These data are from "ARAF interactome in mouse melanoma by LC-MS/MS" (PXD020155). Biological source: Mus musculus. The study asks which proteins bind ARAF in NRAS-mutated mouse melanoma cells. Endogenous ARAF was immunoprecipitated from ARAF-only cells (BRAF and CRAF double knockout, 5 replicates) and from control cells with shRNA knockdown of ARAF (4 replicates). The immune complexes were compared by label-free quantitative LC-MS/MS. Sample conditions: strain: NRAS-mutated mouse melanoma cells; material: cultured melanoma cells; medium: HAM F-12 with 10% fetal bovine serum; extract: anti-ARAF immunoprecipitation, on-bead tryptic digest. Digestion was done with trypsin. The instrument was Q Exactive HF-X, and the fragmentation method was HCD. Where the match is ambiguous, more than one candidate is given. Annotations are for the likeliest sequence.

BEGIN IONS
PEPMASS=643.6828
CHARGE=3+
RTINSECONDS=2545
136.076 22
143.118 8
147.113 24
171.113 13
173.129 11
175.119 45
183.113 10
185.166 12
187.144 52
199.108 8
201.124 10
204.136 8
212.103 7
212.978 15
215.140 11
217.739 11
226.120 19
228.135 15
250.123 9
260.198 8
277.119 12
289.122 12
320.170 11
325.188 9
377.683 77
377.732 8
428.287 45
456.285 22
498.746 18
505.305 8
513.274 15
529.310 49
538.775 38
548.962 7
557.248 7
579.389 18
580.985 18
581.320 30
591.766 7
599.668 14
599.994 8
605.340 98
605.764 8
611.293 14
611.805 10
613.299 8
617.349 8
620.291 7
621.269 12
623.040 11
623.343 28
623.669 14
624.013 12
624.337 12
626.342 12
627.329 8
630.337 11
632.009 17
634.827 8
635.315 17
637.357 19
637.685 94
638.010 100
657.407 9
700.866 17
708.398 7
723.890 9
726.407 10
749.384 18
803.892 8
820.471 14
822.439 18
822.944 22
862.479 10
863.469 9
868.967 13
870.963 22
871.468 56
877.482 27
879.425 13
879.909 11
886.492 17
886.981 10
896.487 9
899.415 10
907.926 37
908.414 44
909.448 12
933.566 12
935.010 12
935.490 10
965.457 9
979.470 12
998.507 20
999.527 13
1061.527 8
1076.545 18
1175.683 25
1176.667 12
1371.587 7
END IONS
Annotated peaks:
y1 +R: 175.119
y5: 529.310
y6 +K: 657.407
y7 +Y: 820.471
y8 +I: 933.566
y10 +LE: 1175.683
y15+++: 605.340
b5++: 320.170
b6++ +D: 377.683
b8++ +LE: 498.746
b11++ +IYK: 700.866
b12++ +P: 749.384
b8-NH3: 979.470
b15-H2O++: 868.967
prec-H2O+++: 637.685
prec-NH3+++: 638.010
Imm-Y: 136.076
Top hit: DNRRPDLEIYKPGLSR
ID confidence: very strong
Close rivals: nothing close
PTMs: none | Calculated mass: 1928.0228 Da | Explained intensity: 34% | Protein: Telomerase-binding protein EST1A (Smg6, P61406) | Residues: 43-58 | Organism: Mus musculus | Residues whose order the peaks leave open: N2-P5, L7-E8, G13-S15